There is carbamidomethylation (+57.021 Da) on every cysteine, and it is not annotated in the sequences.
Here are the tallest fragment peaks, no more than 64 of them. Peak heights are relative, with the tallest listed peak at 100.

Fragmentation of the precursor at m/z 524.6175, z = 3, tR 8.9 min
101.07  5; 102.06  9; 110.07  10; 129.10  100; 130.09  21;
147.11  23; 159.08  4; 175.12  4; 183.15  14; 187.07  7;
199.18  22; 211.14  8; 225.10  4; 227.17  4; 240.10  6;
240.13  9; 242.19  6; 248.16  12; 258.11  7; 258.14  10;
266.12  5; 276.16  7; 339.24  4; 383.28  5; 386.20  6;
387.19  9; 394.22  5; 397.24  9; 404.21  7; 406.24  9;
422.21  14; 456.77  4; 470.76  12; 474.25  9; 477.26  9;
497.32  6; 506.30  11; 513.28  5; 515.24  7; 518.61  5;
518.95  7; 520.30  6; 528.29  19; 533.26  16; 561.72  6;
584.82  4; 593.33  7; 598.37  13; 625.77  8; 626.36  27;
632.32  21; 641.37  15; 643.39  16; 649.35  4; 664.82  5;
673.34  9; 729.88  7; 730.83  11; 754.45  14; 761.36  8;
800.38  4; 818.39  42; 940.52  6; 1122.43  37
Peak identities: y1 (147.11), y2 (276.16), y3 (404.21), y4 (533.26), y5 (632.32), y6 (761.36), y7 (818.39), y11^2 (673.34), y12^2 (729.88), b2 (227.17), b3 (383.28), b4 (497.32), b5 (626.36), b6 (754.45), b7^2 (406.24), b8 (940.52), b8^2 (470.76), b9^2 (520.30), b10^2 (584.82), y1-H2O (129.10), y1-NH3 (130.09), y2-H2O (258.14), y3-H2O (386.20), y3-NH3 (387.19), y4-H2O (515.24), y7-H2O (800.38), y11-NH3^2 (664.82), b7-H2O^2 (397.24), a2 (199.18), a5 (598.37), prec-H2O^3 (518.61), prec-NH3^3 (518.95), internal-GE-CO (159.08), internal-GE (187.07), internal-EQ-H2O (240.10), internal-EQ (258.11), internal-IRNE (513.28), internal-RNEK (528.29), imm(Q) (101.07), imm(E) (102.06)
Proposed peptide: LIRNEKGEVEQEK (very high)
Elemental formula: C66H114N20O24
Theoretical neutral mass: 1570.8315 Da
Mass error: -0.5 ppm
Bond coverage: 12 of 12
Protein's organism: Homo sapiens
Neutral mass: 1570.831 Da
Stretches of unproven order: none

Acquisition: Species sampled: Homo sapiens. Sample details: material: right atrium biopsy; clinical group: mitral valve regurgitation; fraction: 11. Cleaved with trypsin. Data were collected with HCD fragmentation on Q Exactive.